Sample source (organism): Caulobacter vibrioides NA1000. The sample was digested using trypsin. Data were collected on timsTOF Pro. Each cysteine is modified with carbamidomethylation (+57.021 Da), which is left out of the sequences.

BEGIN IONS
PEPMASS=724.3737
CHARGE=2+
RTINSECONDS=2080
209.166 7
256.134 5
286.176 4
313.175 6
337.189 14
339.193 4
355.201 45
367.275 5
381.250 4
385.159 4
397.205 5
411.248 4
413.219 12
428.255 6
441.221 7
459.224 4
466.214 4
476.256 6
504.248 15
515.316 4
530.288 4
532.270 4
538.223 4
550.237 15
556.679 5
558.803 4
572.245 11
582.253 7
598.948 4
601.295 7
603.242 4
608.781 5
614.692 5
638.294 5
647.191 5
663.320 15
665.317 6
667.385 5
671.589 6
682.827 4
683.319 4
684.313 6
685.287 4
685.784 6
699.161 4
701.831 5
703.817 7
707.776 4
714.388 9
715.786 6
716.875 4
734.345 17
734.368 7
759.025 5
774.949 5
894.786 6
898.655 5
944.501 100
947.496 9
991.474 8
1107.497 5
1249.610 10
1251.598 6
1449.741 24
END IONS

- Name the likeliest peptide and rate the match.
  VVSSMPIALSQCR (prob. 0.99)

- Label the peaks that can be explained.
  y8: 944.50
b4-H2O: 355.20
y5: 663.32
y4: 550.24
b5: 504.25
int MPIA: 413.22
y11: 1249.61
b7: 714.39
b6: 601.30
y6: 734.37
a5: 476.26
b3: 286.18

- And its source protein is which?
  prephenate dehydratase (CCNA_03028, A0A0H3CAK0), residues 102 to 114.

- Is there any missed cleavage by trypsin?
  Zero missed sites.

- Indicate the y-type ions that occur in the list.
  y4, y5, y6, y8 and y11.

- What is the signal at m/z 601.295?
  At m/z 601.295: b6, corresponding to the first 6 residues (VVSSMP), charge 1+.